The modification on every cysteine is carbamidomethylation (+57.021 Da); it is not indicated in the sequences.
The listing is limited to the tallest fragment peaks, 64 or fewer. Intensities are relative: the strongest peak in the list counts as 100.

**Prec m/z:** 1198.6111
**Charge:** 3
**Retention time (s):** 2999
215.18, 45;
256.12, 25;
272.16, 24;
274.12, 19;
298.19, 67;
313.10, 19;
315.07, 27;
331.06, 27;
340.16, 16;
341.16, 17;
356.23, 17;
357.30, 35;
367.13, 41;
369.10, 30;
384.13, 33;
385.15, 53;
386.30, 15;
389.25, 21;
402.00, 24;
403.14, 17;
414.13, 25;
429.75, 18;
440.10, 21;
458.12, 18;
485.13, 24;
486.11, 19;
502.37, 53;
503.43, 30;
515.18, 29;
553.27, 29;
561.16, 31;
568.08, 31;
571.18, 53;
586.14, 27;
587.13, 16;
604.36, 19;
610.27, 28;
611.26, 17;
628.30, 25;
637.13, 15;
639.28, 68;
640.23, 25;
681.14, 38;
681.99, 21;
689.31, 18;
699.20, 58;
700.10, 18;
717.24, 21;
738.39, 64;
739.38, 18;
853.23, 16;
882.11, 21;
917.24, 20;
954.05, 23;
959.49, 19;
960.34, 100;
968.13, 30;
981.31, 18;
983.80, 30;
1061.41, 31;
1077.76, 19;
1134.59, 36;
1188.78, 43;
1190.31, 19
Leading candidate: LTTSWGAPVGDNQNSMTAGSRGPTLIQDVHLLEK (probable, 90%)
Mods: none
Elemental formula: C154H249N45O52S
Theoretical neutral mass: 3592.7944 Da
Share of listed intensity explained: 34%
Protein match: Vegetative catalase (katA, P26901)
Residues: 6-39
Peak annotations:
- 215.18: b2
- 298.19: b3-H2O
- 385.15: b4-H2O
- 386.30: b4-H2O isotope
- 389.25: y3
- 502.37: y4
- 604.36: y10 2+
- 628.30: b6-H2O
- 639.28: y5
- 640.23: y5 isotope
- 717.24: b7
- 738.39: y6
- 739.38: y6 isotope
- 882.11: y16 2+
- 968.13: y18 2+
- 981.31: y8
- 983.80: y28 3+
- 1134.59: y21 2+ or b23-H2O 2+

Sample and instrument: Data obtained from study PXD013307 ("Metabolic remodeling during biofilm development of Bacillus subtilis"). Taxonomy: Bacillus subtilis subsp. subtilis NCIB 3610 = ATCC 6051 = DSM 10. The sample: strain: NCIB 3610; material: pellicle biofilm cells; time: 32 h. The peptides result from digestion with trypsin. Ion dissociation was performed by HCD. Low-resolution MS/MS; allow 0.5 m/z on fragment masses.